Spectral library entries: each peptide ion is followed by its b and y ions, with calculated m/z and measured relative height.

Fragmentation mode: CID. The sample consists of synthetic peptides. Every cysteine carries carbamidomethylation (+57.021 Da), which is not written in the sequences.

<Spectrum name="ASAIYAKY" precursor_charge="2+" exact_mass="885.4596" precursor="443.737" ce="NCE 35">
<productMz>159.08 182.08 230.11 272.64 310.18 329.18 343.20 353.20 364.70 381.21 408.22 506.26 544.28 577.30 657.36 705.39 728.40 815.43</productMz>
<rel>120 390 130 20 100 30 390 80 140 230 30 150 1000 190 360 520 510 40</rel>
<annotation>"b(2)" "y(1)" "b(3)" "y(4)²⁺" "y(2)" "y(5)²⁺" "b(4)" "b(7)²⁺" "y(6)²⁺" "y(3)" "y(7)²⁺" "b(5)" "y(4)" "b(6)" "y(5)" "b(7)" "y(6)" "y(7)"</annotation>
</Spectrum>

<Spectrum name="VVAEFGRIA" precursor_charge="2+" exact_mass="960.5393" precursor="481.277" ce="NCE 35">
<productMz>199.14 203.14 270.18 359.24 380.21 382.21 399.22 416.26 431.74 436.75 546.29 563.33 603.31 692.37 759.41 763.41 862.48 872.50</productMz>
<rel>330 40 90 50 130 230 210 280 60 380 150 360 30 170 100 1000 20 30</rel>
<annotation>"b(2)" "y(2)" "b(3)" "y(3)" "b(7)²⁺" "y(7)²⁺" "b(4)" "y(4)" "y(8)²⁺" "b(8)²⁺" "b(5)" "y(5)" "b(6)" "y(6)" "b(7)" "y(7)" "y(8)" "b(8)"</annotation>
</Spectrum>

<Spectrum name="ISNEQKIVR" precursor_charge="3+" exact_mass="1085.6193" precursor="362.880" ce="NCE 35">
<productMz>175.12 201.12 274.19 315.17 322.22 350.68 387.27 444.21 487.27</productMz>
<rel>10 40 10 30 30 30 20 180 1000</rel>
<annotation>"y(1)" "b(2)" "y(2)" "b(3)" "y(5)²⁺" "b(6)²⁺" "y(3)" "b(4)" "y(8)²⁺"</annotation>
</Spectrum>